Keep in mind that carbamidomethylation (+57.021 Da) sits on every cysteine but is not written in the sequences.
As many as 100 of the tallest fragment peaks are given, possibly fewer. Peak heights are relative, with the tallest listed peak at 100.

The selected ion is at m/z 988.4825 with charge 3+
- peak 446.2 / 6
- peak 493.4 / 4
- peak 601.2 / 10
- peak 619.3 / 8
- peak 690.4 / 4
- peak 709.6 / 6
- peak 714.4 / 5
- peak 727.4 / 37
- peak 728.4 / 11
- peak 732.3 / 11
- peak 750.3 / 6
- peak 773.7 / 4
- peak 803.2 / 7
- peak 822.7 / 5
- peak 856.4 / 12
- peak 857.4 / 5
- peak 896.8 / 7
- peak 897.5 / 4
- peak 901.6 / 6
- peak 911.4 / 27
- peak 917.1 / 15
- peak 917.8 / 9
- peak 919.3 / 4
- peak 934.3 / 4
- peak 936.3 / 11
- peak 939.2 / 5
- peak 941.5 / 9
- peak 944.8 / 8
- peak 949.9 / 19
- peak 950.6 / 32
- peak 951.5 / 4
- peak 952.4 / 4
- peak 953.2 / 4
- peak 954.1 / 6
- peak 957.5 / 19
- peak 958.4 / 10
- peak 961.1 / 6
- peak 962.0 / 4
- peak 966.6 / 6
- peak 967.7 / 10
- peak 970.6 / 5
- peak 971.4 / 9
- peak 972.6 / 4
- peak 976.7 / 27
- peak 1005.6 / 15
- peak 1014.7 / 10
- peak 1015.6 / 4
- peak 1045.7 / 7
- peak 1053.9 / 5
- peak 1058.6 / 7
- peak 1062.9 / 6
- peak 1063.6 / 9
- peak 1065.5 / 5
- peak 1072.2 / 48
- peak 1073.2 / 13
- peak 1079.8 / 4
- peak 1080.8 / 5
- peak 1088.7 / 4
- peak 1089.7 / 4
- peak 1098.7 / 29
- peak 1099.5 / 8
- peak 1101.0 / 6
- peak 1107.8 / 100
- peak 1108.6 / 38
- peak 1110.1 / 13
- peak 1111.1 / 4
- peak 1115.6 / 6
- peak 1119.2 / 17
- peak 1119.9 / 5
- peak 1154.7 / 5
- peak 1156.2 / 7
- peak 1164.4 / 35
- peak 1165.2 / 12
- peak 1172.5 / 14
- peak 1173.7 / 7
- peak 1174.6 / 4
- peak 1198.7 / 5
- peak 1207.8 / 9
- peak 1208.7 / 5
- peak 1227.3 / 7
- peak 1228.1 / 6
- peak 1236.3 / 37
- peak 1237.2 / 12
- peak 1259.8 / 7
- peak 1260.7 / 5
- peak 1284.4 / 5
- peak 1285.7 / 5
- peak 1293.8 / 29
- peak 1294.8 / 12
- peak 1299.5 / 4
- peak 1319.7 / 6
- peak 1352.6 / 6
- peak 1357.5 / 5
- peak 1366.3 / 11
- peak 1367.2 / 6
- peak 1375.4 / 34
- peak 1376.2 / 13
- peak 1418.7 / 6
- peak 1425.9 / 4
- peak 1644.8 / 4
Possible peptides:
* ITYDGSIADEPHFVVM(ox)GGTTEPIAN(deam)ALK: 95%
PTMs: oxidation on M16 and deamidation on N25 | Molecular formula: C131H203N31O45S | Monoisotopic mass: 2962.4270 Da | Precursor error: -0.5 ppm | Share of listed intensity explained: 56% | Protein match: Proteasome subunit alpha (prcA, P9WHU1) | Residues: 141-168 | Neutral mass: 2962.426 Da
Fragment assignments: y4+ 446.2, y7+ 727.4, y8+ 856.4, y9+ 957.5, y10+ 1058.6, y11+ 1115.6, y12+ 1172.5, y13+ 1319.7, y14+ 1418.7, y17++ 901.6, y18++ 949.9, y19++ 1014.7, y20++ 1072.2, y21++ 1107.8, y22++ 1164.4, y23++ 1207.8, y24++ 1236.3, y25++ 1293.8, y26++ 1375.4, y26+++ 917.1, b7+ 750.3, b9+ 936.3, b10+ 1065.5, b12+ 1299.5, b15+ 1644.8, b21++ 1119.2, b26++ 1352.6, y19-H2O++ 1005.6, y26-H2O++ 1366.3, b6-H2O+ 619.3, b7-H2O+ 732.3, b21-H2O++ 1110.1, y21-H2O++ or y11-NH3+ 1098.7, y7+ isotope 728.4, y8+ isotope 857.4, y9+ isotope 958.4, y12+ isotope 1173.7

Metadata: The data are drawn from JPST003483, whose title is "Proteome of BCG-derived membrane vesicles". Taxon: Mycobacterium tuberculosis variant bovis BCG. Sample conditions: strain: BCG; material: membrane vesicles; extract: SDS-PAGE in-gel tryptic digest. Proteins were cut into peptides with trypsin. Instrument of acquisition: LTQ Orbitrap Velos Pro. Fragment m/z values are accurate only to about 0.5.